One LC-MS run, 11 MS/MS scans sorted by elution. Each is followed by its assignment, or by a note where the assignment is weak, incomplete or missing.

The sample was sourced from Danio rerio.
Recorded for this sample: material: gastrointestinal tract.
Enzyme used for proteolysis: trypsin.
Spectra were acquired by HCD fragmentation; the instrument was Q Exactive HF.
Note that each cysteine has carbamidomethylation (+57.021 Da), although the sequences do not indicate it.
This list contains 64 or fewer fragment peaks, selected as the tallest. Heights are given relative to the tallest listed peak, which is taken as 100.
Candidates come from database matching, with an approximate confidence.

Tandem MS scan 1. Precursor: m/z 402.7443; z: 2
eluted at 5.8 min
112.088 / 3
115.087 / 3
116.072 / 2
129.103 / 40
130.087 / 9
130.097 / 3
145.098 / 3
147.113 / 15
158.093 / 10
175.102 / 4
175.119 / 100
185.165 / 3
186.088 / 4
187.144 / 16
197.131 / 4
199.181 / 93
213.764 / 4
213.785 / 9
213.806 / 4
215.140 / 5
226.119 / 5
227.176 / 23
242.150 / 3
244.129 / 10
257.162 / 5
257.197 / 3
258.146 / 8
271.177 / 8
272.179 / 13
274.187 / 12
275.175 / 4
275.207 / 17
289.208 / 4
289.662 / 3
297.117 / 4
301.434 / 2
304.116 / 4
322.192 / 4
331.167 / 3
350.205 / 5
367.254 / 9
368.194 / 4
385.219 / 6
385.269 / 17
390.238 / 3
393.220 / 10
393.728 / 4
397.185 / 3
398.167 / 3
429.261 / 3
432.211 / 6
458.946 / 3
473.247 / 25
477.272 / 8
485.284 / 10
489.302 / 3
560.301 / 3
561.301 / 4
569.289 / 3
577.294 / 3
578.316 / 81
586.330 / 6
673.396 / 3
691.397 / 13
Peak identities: y1 +K at 147.113, y2 +K at 275.207, y3 +D at 390.238, y4 +S at 477.272, y5 +T at 578.316, y5++ at 289.662, y6 +I at 691.397, b2 +LI at 227.176, y1-H2O at 129.103, y1-NH3 at 130.087, y2-H2O at 257.197, y5-H2O at 560.301, y6-H2O at 673.396, a2 at 199.181, internal TSD at 304.116, internal TSDK at 432.211
Top hit: LITSDKK
Confidence: 0.98
Modified residues: none | Matched intensity: 46% | Protein's organism: Danio rerio | Order not fixed by the main ion series: none

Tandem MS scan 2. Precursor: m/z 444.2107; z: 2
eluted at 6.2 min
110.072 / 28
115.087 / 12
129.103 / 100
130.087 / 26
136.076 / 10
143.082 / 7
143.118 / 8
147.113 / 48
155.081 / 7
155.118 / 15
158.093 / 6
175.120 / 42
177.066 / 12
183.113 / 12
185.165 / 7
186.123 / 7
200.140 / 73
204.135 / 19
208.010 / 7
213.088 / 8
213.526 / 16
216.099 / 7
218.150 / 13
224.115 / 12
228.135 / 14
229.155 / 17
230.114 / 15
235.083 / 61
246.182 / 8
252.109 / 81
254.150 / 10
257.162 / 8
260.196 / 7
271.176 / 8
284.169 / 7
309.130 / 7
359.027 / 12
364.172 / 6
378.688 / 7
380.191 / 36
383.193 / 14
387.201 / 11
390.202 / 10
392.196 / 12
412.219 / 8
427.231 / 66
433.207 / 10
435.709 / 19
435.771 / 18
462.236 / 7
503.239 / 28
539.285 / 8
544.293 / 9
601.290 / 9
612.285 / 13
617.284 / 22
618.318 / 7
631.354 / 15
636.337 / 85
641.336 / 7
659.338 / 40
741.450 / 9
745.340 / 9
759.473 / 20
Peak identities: y1 +R at 175.120, y4 +PCA at 503.239, y5 +N at 617.284, y6 +Q at 745.340, b2 +AA at 143.082, y1-NH3 at 158.093, a2 at 115.087
Top hit: AAQNPCAR
Confidence: 0.70
Not ruled out: other (confidence 0.30)

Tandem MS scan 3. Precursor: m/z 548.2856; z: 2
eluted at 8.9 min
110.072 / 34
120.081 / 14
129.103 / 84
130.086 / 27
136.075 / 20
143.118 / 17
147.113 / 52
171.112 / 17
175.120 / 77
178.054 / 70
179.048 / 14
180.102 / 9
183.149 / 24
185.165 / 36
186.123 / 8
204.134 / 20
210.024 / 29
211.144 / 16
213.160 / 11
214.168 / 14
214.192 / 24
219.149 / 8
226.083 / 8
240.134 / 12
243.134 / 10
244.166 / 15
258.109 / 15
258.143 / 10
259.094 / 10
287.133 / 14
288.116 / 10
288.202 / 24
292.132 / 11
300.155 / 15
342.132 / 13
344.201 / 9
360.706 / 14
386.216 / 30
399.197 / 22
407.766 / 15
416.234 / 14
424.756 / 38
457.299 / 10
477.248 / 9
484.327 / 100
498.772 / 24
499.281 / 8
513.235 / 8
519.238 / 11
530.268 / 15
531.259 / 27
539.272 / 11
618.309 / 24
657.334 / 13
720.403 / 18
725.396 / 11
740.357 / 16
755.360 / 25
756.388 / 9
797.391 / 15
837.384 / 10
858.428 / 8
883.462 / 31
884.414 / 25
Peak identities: nothing assigned
Top hit: no confident match

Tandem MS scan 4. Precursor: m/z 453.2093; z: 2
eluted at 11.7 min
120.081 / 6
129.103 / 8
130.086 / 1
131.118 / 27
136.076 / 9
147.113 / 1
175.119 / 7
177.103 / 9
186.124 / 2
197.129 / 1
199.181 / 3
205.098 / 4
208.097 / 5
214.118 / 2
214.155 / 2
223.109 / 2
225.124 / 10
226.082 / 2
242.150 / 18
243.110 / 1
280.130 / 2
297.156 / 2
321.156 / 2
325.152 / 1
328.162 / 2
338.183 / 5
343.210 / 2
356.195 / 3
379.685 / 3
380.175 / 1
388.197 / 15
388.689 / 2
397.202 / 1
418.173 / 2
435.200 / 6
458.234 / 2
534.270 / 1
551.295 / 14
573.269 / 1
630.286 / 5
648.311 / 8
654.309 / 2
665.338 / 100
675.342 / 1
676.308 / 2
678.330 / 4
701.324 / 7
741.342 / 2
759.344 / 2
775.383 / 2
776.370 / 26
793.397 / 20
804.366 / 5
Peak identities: nothing assigned
Top hit: not identified

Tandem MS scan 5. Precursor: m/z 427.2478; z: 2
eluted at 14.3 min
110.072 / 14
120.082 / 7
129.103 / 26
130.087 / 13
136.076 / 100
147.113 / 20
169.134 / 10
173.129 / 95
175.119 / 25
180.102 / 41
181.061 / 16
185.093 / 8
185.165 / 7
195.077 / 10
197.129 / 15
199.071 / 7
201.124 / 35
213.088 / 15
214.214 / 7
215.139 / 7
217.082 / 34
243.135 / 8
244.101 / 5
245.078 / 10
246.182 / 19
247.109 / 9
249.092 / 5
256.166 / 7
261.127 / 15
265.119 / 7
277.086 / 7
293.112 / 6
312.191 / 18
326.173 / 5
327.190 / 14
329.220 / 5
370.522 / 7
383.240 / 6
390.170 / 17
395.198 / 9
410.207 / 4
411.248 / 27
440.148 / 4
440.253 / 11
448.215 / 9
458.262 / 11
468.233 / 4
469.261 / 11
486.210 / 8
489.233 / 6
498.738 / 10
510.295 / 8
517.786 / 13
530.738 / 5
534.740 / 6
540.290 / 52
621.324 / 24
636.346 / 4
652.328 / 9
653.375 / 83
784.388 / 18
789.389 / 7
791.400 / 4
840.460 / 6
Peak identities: y1 +R at 175.119, y3 +VH at 411.248, y4 +E at 540.290, y5 +L at 653.375, y5++ at 327.190, b2 +SL at 201.124, y5-NH3 at 636.346, a2 at 173.129, imm. H at 110.072
Top hit: SLLEVHR
Confidence: 0.55
Not ruled out: other (confidence 0.45)

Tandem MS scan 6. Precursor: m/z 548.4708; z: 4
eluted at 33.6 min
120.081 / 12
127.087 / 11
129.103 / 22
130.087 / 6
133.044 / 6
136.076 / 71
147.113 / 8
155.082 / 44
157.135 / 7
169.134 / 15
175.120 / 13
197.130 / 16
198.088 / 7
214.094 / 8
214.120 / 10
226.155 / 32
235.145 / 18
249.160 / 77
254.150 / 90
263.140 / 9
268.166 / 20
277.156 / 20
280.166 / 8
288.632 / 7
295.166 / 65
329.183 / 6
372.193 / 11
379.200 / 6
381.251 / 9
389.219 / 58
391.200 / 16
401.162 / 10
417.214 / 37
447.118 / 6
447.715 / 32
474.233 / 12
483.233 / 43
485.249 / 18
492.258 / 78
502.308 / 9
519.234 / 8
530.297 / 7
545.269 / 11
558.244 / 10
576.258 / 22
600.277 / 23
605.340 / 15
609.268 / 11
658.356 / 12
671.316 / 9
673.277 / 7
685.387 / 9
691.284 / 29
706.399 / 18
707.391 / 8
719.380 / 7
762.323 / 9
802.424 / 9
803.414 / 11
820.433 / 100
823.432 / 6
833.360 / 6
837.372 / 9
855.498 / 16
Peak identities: nothing assigned
Top hit: no peptide assigned

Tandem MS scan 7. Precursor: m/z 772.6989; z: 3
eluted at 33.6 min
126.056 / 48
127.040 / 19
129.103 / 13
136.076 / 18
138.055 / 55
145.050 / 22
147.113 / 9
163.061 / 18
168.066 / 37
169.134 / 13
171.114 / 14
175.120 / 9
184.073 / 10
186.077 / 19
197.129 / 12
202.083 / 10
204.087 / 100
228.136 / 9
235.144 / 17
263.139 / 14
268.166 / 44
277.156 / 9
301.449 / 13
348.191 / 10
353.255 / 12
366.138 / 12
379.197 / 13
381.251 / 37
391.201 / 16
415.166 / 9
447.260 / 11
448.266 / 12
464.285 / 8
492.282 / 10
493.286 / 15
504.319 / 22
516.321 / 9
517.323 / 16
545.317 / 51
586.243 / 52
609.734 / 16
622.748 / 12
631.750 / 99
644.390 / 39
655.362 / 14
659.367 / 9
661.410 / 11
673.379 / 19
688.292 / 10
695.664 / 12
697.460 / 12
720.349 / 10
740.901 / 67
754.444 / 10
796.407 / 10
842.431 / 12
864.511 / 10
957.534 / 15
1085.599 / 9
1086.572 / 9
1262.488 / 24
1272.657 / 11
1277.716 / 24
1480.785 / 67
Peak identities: nothing assigned
Top hit: unassigned

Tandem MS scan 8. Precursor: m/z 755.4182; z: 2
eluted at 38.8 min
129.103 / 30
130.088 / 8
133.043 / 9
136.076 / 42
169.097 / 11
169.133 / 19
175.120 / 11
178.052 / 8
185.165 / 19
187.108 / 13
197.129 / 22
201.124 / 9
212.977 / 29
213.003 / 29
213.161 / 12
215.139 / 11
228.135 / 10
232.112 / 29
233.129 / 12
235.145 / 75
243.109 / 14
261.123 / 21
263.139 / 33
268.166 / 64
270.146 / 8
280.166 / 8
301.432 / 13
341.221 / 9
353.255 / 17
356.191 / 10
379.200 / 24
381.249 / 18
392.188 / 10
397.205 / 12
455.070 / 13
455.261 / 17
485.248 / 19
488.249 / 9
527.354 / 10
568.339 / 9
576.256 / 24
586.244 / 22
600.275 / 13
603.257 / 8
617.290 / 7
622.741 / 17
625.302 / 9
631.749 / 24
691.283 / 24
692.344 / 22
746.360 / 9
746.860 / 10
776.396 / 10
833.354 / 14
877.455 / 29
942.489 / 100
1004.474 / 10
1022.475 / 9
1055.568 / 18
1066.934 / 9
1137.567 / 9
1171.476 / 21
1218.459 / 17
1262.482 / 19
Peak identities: y8 at 942.489, y9 +I at 1055.568, b2 +IV at 213.161, b3 +Q at 341.221, b4 +N at 455.261, b5 +I at 568.339, y1-H2O at 129.103, y1-NH3 at 130.088, a2 at 185.165
Top hit: IVQNIPNNDLIEK
Confidence: 0.60
Not ruled out: other (confidence 0.40)

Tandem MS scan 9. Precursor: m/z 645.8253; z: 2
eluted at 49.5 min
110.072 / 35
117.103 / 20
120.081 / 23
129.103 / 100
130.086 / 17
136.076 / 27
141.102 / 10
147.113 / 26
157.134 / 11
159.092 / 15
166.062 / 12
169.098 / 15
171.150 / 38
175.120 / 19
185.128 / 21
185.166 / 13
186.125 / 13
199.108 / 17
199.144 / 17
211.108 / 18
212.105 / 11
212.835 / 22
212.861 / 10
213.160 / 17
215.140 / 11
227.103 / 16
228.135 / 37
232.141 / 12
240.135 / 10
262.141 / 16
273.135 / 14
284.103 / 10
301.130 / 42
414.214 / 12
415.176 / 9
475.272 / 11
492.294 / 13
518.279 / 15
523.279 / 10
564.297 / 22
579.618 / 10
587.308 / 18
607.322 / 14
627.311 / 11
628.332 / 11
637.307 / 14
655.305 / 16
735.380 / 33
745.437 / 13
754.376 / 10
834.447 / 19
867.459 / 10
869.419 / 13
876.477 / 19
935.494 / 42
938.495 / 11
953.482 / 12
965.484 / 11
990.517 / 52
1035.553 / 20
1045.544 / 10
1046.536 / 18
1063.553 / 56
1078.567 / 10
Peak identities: y1 +R at 175.120, y6 at 745.437, y7 +M at 876.477, y8 +N at 990.517, y9++ +H at 564.297, b2 +YH at 301.130, b3 +N at 415.176, a2 at 273.135, parent-NH3++ at 637.307, imm. H at 110.072, imm. Y at 136.076, imm. W at 159.092
Top hit: YHNMWIGLTR
Confidence: 0.85
Not ruled out: other (confidence 0.15)
Modified residues: none | Matched intensity: 23% | Protein's organism: Danio rerio | Order not fixed by the main ion series: W5-T9
Apparently also in the isolation window: VQQTVQDLFGR, charge 2, m/z 645.84; its peaks: b2 at 228.135, y2 at 232.141, y4 at 492.294, y5 at 607.322, y6 at 735.380, y7 at 834.447, y8 at 935.494, y9 at 1063.553

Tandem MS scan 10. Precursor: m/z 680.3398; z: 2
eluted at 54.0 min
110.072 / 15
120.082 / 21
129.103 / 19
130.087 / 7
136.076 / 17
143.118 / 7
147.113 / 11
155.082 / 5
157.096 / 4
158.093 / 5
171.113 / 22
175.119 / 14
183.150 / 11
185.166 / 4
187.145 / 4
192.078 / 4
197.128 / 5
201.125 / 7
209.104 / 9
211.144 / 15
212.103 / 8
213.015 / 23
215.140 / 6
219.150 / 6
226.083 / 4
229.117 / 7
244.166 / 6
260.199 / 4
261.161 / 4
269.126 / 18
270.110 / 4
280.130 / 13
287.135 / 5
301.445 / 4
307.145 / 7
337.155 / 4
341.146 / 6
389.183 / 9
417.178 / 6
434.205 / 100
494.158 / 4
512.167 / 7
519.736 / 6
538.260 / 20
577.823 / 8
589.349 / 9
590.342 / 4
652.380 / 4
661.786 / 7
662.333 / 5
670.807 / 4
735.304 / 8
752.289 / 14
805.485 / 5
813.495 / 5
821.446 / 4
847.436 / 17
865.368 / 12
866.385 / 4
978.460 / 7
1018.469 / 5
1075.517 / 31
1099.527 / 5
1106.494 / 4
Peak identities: nothing assigned
Top hit: none found

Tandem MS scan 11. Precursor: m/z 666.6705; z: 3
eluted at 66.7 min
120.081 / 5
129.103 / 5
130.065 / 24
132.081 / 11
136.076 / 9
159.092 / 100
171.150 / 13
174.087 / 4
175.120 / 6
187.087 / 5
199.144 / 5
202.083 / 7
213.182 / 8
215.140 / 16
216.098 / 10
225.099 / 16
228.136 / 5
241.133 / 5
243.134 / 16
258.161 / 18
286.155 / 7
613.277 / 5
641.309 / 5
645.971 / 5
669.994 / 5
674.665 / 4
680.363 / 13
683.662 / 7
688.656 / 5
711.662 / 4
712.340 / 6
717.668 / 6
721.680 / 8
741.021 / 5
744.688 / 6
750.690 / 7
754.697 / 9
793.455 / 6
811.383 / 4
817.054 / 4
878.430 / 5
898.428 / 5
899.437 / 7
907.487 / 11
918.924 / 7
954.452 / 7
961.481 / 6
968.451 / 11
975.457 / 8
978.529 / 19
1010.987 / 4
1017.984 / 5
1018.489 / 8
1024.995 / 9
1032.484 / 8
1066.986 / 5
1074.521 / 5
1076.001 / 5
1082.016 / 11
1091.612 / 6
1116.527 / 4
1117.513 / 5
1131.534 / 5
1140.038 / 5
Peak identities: nothing assigned
Top hit: unidentified